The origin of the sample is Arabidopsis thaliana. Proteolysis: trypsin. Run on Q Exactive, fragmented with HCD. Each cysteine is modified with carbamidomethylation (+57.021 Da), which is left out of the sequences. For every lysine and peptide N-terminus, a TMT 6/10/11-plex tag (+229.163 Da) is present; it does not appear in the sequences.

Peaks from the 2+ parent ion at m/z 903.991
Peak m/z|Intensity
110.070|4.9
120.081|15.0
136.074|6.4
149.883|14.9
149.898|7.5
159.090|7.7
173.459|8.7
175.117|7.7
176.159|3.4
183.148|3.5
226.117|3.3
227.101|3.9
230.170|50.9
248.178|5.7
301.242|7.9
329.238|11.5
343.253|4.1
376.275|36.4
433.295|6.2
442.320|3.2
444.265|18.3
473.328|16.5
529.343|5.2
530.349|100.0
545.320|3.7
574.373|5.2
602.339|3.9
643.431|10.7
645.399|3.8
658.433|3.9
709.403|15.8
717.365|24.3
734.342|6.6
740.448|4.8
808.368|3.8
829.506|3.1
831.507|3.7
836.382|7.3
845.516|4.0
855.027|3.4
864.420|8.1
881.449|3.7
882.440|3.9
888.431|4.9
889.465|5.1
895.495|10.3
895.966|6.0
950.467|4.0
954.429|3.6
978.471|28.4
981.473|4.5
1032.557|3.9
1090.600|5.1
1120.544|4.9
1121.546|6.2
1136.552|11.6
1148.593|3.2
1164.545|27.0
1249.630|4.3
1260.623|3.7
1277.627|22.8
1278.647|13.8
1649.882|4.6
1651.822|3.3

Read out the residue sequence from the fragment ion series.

The precursor, m/z 903.991 with charge state 2+, has neutral mass 1805.967 Da.

y ions in order from the C-terminus, measured from water plus a proton (19.018):
y1 376.275: +357.257 = K(+229.16)
y2 433.295: +57.020 = G
y3 530.349: +97.054 = P
y4 643.431: +113.082 = L/I
y5 829.506: +186.075 = W
The whole peptide (MH+) lies 977.47 above the last y ion, matching a stretch of undetermined residues

b-ion ladder, read starting at the N-terminus, from a single proton (1.007):
b1 329.238: +328.231 = V with the terminal +229.16
b2 444.265: +115.027 = D
b3 545.320: +101.055 = T
b4 602.339: +57.019 = G
b5 717.365: +115.026 = D
b6 864.420: +147.055 = F
b7 978.471: +114.051 = N
b8 1164.545: +186.074 = W
b9 1277.627: +113.082 = L/I
Subtract the last b ion from the whole peptide (MH+, less water): 511.34 = a stretch of undetermined residues

VDTGDFNWIPGK is the matched peptide, and its calculated mass is 1805.972 Da. Note that the steps do not separate L from I.

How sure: high, 99%
Annotated peaks: 530.349 is y3 | 230.170 is intact tag | 376.275 is y1 | 978.471 is b7 | 1164.545 is b8 | 717.365 is b5 | 1277.627 is b9 | 444.265 is b2 | 120.081 is imm. F | 1136.552 is a8 | 329.238 is b1 | 643.431 is y4 | 895.495 is prec-NH3++ | 864.420 is b6 | 301.242 is a1 | 159.090 is imm. W | 433.295 is y2 | 602.339 is b4 | 1260.623 is b9-NH3 | 545.320 is b3 | 829.506 is y5